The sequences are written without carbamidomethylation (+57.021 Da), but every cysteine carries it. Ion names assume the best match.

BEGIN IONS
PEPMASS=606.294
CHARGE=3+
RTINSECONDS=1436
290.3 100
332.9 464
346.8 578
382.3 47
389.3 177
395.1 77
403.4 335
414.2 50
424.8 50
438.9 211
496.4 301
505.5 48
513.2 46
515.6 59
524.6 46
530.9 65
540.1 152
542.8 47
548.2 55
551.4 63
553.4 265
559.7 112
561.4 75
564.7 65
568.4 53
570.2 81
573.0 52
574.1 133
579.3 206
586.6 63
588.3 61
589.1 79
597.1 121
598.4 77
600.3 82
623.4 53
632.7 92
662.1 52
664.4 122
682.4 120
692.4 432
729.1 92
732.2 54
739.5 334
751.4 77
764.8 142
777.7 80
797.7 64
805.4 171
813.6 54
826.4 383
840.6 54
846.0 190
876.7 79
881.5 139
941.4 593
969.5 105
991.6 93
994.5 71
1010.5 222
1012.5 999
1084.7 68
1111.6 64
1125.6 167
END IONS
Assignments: 1012.5 [y10], 941.4 [y9], 346.8 [b6²⁺], 692.4 [b6], 826.4 [y8], 403.4 [b7²⁺], 739.5 [y7], 496.4 [b9²⁺ or y4], 553.4 [y5], 438.9 [b8²⁺], 579.3 [b5], 805.4 [b7], 1125.6 [y11], 540.1 [b10²⁺], 664.4 [a6 or y6-H2O], 682.4 [y6], 290.3 [b5²⁺], 991.6 [b9], 632.7 [b12²⁺], 876.7 [b8], 840.6 [y16²⁺], 568.4 [b11²⁺]
Potential peptides:
  HRNGNIIADSGEGYASR - 99%
Modifications: none
Formula: C74H117N27O27
Calculated mass: 1815.8612 Da
Intensity explained: 60%
Backbone bonds with an ion: 9 of 16
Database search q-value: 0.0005
Measured neutral mass: 1815.860 Da
Order not shown by the fragments: R2-N5, G13-R17

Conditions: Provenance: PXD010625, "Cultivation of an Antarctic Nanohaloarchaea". The sample: run type: fraction series; organism: Candidatus Nanohaloarchaeum antarcticus with Halorubrum lacusprofundi (enrichment co-culture); material: cells (whole cell protein extract); extract: SDS-PAGE gel slice, in-gel trypsin digest; fraction: gel slice 175-315 kDa. For digestion, trypsin was used. The mass spectrometer used for acquisition was Orbitrap Fusion Lumos. Fragments were measured at unit resolution, so match them within 0.5 m/z.